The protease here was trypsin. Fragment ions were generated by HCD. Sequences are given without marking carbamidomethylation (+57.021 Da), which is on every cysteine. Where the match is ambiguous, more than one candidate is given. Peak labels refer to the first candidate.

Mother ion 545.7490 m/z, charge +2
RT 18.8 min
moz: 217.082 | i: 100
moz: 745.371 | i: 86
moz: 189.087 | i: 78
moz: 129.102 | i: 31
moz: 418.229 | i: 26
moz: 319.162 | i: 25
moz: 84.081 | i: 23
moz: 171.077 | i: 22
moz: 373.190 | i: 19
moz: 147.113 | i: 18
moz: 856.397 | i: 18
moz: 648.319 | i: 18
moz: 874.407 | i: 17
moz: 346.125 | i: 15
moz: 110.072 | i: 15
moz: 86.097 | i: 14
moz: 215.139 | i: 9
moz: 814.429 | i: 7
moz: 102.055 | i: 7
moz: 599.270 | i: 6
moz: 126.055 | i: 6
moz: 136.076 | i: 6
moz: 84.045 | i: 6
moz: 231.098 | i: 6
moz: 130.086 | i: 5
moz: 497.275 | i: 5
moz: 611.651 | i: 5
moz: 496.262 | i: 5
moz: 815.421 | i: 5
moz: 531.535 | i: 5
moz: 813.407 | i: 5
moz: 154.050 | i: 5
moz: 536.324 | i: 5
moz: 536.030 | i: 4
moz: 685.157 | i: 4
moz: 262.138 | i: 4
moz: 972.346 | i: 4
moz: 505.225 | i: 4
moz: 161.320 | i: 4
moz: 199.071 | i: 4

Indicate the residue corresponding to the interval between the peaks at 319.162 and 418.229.
The peaks are 99.067 apart, matching valine (V) with residue mass 99.068.

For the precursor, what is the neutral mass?
It is 1089.483 Da, since (m/z − 1.00728) × 2 gives that value.

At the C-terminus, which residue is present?
K = lysine.

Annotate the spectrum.
147.113,y1+
262.138,y2+
319.162,y3+
418.229,y4+
648.319,y6+
745.371,y7+
373.190,y7++
874.407,y8+
217.082,b2+
346.125,b3+
129.102,y1-H2O+
130.086,y1-NH3+
856.397,y8-H2O+
199.071,b2-H2O+
189.087,a2+
231.098,int(TE)
599.270,int(PTEVGD)
84.045,imm(E-H2O)
84.081,imm(K-NH3)
102.055,imm(E)

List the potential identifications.
SEEPTEVGDK (confidence 99%)

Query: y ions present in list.
y1, y2, y3, y4, y6, y7 and y8.

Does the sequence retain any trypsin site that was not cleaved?
No site was missed.

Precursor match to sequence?
Against the calculated m/z of 545.7486, the error is +0.8 ppm.

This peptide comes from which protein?
Nucleosome-remodeling factor subunit BPTF (BPTF, Q12830), residues 620 to 629.